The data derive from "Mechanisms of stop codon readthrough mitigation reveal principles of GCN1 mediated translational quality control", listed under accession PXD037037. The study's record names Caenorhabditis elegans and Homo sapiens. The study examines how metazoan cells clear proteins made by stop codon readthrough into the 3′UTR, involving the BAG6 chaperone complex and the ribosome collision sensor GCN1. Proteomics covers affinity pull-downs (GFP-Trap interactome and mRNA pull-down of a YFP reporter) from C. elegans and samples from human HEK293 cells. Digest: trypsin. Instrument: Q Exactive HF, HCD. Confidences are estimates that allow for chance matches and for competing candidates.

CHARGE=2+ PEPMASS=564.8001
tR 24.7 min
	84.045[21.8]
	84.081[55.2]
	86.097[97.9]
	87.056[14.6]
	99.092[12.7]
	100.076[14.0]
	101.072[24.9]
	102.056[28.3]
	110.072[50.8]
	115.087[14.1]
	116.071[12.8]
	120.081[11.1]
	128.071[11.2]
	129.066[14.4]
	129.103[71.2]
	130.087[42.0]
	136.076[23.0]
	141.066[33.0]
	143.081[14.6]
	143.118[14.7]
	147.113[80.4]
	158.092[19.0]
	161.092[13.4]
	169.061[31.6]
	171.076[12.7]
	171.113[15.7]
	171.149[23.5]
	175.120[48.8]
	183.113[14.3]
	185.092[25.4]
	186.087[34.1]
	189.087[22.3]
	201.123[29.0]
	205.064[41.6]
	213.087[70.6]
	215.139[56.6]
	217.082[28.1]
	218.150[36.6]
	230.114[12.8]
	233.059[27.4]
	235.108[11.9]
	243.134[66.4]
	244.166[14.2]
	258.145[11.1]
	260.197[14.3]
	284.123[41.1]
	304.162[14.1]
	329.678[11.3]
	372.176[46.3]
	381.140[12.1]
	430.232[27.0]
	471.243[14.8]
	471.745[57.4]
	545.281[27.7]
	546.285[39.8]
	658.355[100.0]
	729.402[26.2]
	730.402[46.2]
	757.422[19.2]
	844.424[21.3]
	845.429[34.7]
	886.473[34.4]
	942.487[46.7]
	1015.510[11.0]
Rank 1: LEEVPEREK - almost certain
Mods: none | Formula: C48H81N13O18 | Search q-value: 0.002 | Protein match: Golgin subfamily A conserved domain-containing protein (golg-2, Q19989) | Protein's organism: Caenorhabditis elegans | Neutral mass: 1127.586 Da | Stretches of unproven order: P5-E8
Fragment ions:
mz,ion
147.113,y1
658.355,y5
329.678,y5^2
757.422,y6
886.473,y7
1015.510,y8
243.134,b2
372.176,b3
471.243,b4
129.103,y1-H2O
130.087,y1-NH3
258.145,y2-H2O
215.139,a2
84.045,imm E-H2O
84.081,imm K-NH3
86.097,imm L/I
102.056,imm E